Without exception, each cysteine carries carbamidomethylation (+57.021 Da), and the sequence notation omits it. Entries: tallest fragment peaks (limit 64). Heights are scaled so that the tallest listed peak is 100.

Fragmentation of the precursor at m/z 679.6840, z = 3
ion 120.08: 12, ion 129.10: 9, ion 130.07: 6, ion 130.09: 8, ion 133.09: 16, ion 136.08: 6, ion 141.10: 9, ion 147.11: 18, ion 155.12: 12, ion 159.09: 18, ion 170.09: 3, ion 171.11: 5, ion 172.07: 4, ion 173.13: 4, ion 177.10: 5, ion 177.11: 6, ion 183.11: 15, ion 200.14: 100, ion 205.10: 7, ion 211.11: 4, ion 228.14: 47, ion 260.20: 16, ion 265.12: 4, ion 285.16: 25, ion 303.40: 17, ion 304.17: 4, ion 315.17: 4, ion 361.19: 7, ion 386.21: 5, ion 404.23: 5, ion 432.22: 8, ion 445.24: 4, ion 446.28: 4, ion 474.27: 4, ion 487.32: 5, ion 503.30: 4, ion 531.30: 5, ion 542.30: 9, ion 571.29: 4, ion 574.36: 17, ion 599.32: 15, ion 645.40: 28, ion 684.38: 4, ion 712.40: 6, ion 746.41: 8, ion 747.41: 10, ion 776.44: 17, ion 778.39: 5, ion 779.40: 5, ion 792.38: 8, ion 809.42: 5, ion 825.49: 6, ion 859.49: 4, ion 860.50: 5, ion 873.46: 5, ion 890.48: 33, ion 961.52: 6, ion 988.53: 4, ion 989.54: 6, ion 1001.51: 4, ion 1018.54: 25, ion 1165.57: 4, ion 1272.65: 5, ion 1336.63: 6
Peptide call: NIGFVGLGNM[Oxidation]GANMASNLIK [almost certain, 99%]
Modified residues: oxidation on M10 | Monoisotopic mass: 2036.0183 Da | Precursor error: +5.8 ppm | Share of listed intensity explained: 68% | Bond coverage: 15 of 19 | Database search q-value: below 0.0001 | Observed mass: 2036.030 Da | Order not fixed by the main ion series: N1-I2, G6-L7, G8-N9, N17-L18
Peak labels:
ion 120.08: 12 (imm F), ion 129.10: 9 (y1-H2O), ion 130.07: 6 (?), ion 130.09: 8 (y1-NH3), ion 133.09: 16 (?), ion 136.08: 6 (?), ion 141.10: 9 (?), ion 147.11: 18 (y1), ion 155.12: 12 (?), ion 159.09: 18 (?), ion 170.09: 3 (?), ion 171.11: 5 (internal-IG), ion 172.07: 4 (internal-GN), ion 173.13: 4 (?), ion 177.10: 5 (internal-GF-CO), ion 177.11: 6 (?), ion 183.11: 15 (?), ion 200.14: 100 (a2), ion 205.10: 7 (internal-GF), ion 211.11: 4 (b2-NH3), ion 228.14: 47 (b2), ion 260.20: 16 (y2), ion 265.12: 4 (?), ion 285.16: 25 (b3), ion 303.40: 17 (?), ion 304.17: 4 (internal-GFV), ion 315.17: 4 (internal-SNL), ion 361.19: 7 (internal-GFVG), ion 386.21: 5 (internal-ASNL), ion 404.23: 5 (a4), ion 432.22: 8 (b4), ion 445.24: 4 (?), ion 446.28: 4 (?), ion 474.27: 4 (?), ion 487.32: 5 (y4), ion 503.30: 4 (a5), ion 531.30: 5 (b5), ion 542.30: 9 (?), ion 571.29: 4 (b6-NH3), ion 574.36: 17 (y5), ion 599.32: 15 (?), ion 645.40: 28 (y6), ion 684.38: 4 (b7-NH3), ion 712.40: 6 (?), ion 746.41: 8 (?), ion 747.41: 10 (?), ion 776.44: 17 (y7), ion 778.39: 5 (?), ion 779.40: 5 (?), ion 792.38: 8 (?), ion 809.42: 5 (?), ion 825.49: 6 (?), ion 859.49: 4 (?), ion 860.50: 5 (?), ion 873.46: 5 (y8-NH3), ion 890.48: 33 (y8), ion 961.52: 6 (y9), ion 988.53: 4 (?), ion 989.54: 6 (?), ion 1001.51: 4 (y10-NH3), ion 1018.54: 25 (y10), ion 1165.57: 4 (y11), ion 1272.65: 5 (y13-CH4SO), ion 1336.63: 6 (y13)

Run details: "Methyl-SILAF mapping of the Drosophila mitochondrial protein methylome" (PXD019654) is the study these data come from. Source organism: Drosophila melanogaster. Proteolytic enzyme: trypsin. Precursors were fragmented using HCD.